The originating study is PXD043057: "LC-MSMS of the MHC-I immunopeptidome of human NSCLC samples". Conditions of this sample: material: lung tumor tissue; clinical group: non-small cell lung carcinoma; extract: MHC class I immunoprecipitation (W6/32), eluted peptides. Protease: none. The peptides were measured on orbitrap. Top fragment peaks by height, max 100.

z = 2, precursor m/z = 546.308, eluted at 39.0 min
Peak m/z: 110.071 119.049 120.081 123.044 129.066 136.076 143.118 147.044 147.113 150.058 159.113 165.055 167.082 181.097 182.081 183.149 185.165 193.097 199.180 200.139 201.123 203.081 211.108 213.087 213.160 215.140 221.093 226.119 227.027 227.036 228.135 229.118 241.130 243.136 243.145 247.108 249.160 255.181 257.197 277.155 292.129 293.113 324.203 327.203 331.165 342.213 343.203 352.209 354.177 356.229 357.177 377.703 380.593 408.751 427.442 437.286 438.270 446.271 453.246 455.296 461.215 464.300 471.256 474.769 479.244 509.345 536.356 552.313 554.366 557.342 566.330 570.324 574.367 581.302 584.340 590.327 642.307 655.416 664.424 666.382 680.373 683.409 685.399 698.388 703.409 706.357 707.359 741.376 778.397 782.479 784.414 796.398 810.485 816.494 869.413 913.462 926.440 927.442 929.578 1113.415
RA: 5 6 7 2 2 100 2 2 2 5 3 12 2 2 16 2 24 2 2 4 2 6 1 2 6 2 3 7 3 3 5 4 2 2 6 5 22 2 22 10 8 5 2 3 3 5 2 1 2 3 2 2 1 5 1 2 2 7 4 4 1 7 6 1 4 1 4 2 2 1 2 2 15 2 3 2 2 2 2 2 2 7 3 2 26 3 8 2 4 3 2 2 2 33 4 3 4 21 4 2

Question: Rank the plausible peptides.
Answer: VLNKVEVQY
Reliability: 99%
Alternatives: none

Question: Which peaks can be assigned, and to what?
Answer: 136.08 -> Y immonium, 182.08 -> y_1, 185.17 -> a_2, 213.16 -> b_2, 292.13 -> y_2-H2O, 293.11 -> y_2-NH3, 327.20 -> b_3, 342.21 -> int. NKV, 356.23 -> int. LNK, 357.18 -> int. EVQ, 437.29 -> b_4-H2O, 438.27 -> b_4-NH3, 455.30 -> b_4, 471.26 -> int. NKVE, 536.36 -> b_5-H2O, 554.37 -> b_5, 655.42 -> a_6, 666.38 -> b_6-NH3, 683.41 -> b_6, 782.48 -> b_7

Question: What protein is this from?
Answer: Adenylosuccinate synthetase isozyme 2 (ADSS2, P30520), residues 394 to 402.

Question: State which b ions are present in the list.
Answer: b2, b3, b4, b5, b6 and b7.